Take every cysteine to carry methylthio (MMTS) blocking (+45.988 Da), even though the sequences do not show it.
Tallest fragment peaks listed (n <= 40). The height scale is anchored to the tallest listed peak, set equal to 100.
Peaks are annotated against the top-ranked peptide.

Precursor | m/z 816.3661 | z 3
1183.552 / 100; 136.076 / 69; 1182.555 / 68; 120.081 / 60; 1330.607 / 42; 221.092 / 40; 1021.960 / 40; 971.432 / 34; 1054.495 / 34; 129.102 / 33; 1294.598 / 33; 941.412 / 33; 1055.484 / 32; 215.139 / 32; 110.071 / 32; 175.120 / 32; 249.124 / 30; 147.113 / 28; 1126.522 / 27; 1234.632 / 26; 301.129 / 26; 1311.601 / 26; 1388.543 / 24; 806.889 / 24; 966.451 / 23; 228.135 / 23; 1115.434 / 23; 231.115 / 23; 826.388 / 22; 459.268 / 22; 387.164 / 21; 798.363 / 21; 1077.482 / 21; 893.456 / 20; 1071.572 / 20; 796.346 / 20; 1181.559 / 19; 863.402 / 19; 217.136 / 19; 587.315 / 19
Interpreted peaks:
* 110.07 = immonium H
* 120.08 = immonium F
* 136.08 = immonium Y
* 175.12 = y1
* 249.12 = a2
* 387.16 = b3-18
* 459.27 = y4
* 863.40 = y14(2+)
* 971.43 = y16(2+)
* 1021.96 = y17(2+)
* 1071.57 = y9
* 1077.48 = y18-17(2+)
* 1234.63 = y10
ID: EFQTTDDQCVYNFTHLGVQR
Confidence: 0.90
Also possible: -
Elemental formula: C105H155N29O35S2; Error: +3.4 ppm; Explained intensity: 34%; Bond coverage: 7 of 19; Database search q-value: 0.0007; Protein match: Alpha-1-acid glycoprotein (Orm1, P02764); Species: Rattus norvegicus; Measured neutral mass: 2446.076 Da; Residues whose order the peaks leave open: E1-Q3, T5-D6, D7-V10, N12-L16, G17-Q19

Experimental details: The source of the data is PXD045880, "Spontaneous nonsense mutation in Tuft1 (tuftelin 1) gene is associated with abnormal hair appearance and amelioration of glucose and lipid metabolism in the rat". The biological material was derived from Rattus norvegicus. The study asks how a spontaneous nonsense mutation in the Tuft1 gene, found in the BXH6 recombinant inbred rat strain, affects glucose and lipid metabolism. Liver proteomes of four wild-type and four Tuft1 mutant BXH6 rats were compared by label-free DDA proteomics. Conditions of this sample: strain: BXH6 recombinant inbred; material: liver; genotype: Tuft1 nonsense mutant. Digestion enzyme: trypsin. Fragmentation was carried out by HCD, with Orbitrap Exploris 480 as the instrument.